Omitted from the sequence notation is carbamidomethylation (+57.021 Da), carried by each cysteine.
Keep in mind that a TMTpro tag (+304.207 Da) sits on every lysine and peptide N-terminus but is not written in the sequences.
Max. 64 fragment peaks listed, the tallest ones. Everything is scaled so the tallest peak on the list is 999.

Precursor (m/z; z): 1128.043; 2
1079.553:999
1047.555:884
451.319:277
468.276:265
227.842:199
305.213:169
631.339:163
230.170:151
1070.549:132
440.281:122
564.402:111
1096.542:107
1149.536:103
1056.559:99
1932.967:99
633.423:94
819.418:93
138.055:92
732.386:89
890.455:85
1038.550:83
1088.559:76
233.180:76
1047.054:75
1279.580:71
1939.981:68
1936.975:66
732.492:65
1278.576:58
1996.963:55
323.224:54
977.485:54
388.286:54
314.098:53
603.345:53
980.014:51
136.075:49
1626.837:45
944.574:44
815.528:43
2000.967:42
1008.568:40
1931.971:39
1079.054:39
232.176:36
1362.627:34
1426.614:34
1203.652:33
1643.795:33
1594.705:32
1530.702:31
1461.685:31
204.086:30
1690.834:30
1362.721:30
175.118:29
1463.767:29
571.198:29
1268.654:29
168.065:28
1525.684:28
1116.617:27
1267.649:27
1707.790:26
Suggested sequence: YYTSASGDEM(ox)VS(ph)LK - 99%
Mods: oxidation on M10 and phosphorylation on S12 | Monoisotopic mass: 2254.0726 Da | Intensity explained: 33% | Cleavages seen: 10 of 13 | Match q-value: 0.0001 | Protein: Heat shock protein HSP 90-alpha (HSP90AA1, P07900) | Protein positions: 465-478 | Precursor neutral mass: 2254.071 Da | Order taken from the database: G7-D8, M10-S12
Fragment ions: 136.075 immonium Y, 305.213 whole tag, 440.281 a1, 451.319 y1, 468.276 b1, 564.402 y2, 603.345 a2, 631.339 b2, 633.423 y3-H3PO4, 732.386 b3, 732.492 y4-H3PO4, 819.418 b4, 890.455 b5, 977.485 b6, 1008.568 y6-H3PO4, 1079.054 prec-H3PO4++, 1149.536 b8, 1267.649 y9-H3PO4, 1268.654 y9-H3PO4 isotope, 1278.576 b9, 1279.580 b9 isotope

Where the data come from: Sample origin: Homo sapiens. Experimental condition: method: TMTpro 18-plex, Orbitrap HCD MS2. Enzyme used for proteolysis: trypsin. The spectra were recorded with HCD fragmentation.